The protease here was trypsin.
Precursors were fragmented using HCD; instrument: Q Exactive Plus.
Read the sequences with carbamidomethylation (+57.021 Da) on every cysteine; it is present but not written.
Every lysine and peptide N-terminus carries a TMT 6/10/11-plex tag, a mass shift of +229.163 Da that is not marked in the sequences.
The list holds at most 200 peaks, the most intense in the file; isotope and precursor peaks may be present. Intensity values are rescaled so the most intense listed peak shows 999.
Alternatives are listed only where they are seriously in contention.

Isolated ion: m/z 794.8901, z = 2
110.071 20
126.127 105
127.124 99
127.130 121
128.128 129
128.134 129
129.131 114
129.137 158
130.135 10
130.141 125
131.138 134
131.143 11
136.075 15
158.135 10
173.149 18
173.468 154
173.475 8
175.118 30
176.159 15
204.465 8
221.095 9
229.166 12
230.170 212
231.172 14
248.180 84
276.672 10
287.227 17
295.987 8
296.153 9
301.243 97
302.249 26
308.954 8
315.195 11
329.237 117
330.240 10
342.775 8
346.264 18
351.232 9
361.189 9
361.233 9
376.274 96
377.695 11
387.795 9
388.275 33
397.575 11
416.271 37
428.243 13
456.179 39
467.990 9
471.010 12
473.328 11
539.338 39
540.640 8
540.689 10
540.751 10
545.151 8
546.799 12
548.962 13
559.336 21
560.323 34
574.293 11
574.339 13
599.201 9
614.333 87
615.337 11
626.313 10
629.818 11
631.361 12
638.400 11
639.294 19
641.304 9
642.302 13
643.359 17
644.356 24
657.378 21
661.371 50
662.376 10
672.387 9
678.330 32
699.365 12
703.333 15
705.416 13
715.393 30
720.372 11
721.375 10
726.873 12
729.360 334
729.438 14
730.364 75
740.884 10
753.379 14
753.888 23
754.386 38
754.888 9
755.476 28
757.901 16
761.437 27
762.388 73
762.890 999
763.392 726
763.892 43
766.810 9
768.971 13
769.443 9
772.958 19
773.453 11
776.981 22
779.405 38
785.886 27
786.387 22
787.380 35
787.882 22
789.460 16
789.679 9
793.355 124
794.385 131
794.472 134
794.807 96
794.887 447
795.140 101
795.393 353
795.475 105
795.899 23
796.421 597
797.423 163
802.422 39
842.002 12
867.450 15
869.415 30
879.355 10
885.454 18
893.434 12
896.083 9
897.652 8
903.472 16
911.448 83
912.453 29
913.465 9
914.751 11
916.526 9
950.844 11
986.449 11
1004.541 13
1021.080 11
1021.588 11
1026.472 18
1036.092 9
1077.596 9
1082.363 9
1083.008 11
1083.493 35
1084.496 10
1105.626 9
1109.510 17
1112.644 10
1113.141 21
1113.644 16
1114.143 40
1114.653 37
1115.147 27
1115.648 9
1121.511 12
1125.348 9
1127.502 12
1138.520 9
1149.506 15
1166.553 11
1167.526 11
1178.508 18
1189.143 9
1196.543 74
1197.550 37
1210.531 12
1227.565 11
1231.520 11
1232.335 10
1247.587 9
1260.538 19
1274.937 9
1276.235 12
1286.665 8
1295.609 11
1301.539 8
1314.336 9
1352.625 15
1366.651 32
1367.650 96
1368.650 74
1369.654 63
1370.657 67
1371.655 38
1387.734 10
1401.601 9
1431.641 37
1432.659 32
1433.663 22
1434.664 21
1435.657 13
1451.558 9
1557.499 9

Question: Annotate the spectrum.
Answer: 126.127 [reporter ion]; 127.124 [reporter ion]; 127.130 [reporter ion]; 128.128 [reporter ion]; 128.134 [reporter ion]; 129.131 [reporter ion]; 129.137 [reporter ion]; 130.135 [reporter ion]; 130.141 [reporter ion]; 131.138 [reporter ion]; 131.143 [reporter ion]; 136.075 [Y immonium]; 230.170 [tag ion]; 231.172 [tag ion M+1]; 301.243 [a1]; 302.249 [a1 M+1]; 329.237 [b1]; 330.240 [b1 M+1]; 376.274 [y1]; 388.275 [a2]; 416.271 [b2]; 539.338 [y2]; 614.333 [b4-CH4SO]; 615.337 [b4-CH4SO M+1]; 678.330 [b4]; 699.365 [y3]; 729.360 [b5-CH4SO]; 730.364 [b5-CH4SO M+1]; 762.890 [prec-CH4SO²⁺]; 763.392 [prec-CH4SO²⁺ M+1]; 763.892 [prec-CH4SO²⁺ M+2]; 785.886 [prec-H2O²⁺]; 786.387 [prec-H2O²⁺ M+1]; 794.887 [prec²⁺]; 795.393 [prec²⁺ M+1]; 795.899 [prec²⁺ M+2]; 893.434 [y5-H2O]; 911.448 [y5]; 912.453 [y5 M+1]; 1026.472 [y6]; 1109.510 [y7-CH4SO]; 1149.506 [b8-CH4SO]; 1196.543 [y8-CH4SO]; 1197.550 [y8-CH4SO M+1]; 1260.538 [y8]

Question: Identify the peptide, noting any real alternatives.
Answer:
* VSM[+15.9949]DDPCYK (confidence 99%)